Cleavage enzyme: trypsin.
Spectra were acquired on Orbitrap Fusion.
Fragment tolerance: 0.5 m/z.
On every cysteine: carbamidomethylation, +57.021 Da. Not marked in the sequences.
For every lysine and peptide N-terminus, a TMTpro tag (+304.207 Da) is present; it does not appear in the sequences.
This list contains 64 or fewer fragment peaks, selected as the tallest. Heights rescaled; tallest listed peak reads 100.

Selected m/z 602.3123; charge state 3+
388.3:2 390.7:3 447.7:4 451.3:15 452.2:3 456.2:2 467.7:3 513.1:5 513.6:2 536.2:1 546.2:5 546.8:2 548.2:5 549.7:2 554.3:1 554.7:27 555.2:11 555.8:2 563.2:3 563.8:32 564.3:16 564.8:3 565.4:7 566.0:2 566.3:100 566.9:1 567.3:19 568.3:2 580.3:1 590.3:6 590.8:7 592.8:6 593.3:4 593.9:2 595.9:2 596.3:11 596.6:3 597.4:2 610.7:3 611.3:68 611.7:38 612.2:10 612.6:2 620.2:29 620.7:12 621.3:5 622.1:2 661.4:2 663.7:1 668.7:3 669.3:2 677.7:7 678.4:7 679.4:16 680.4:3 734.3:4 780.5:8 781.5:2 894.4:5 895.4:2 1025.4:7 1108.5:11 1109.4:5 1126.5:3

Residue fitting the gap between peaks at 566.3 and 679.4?
gap=113.1; residue=leucine or isoleucine (L/I); residue mass=113.1

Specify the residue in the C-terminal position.
Lysine, i.e. K.

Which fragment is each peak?
451.3: y(1), 566.3: y(2), 679.4: y(3), 780.5: y(4), 390.7: y(4)++, 593.3: y(7)++, 734.3: b(3), 894.4: b(4), 1025.4: b(5), 1126.5: b(6), 563.8: b(6)++, 620.7: b(7)++, 677.7: b(8)++, 661.4: y(3)-H2O, 1108.5: b(6)-H2O, 554.7: b(6)-H2O++, 611.3: b(7)-H2O++, 668.7: b(8)-H2O++, 596.3: precursor-H2O+++, 452.2: y(1) isotope, 680.4: y(3) isotope, 781.5: y(4) isotope, 895.4: b(4) isotope, 1109.4: b(6)-H2O isotope

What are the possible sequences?
WENCMTIDK
ID confidence: 99%

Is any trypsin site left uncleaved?
No, none.

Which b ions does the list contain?
b3, b4, b5, b6, b7 and b8.

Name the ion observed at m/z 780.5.
The ion observed at m/z 780.5 is y(4). It represents the last 4 residues (TIDK), charge 1+.

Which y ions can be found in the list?
y1, y2, y3, y4 and y7.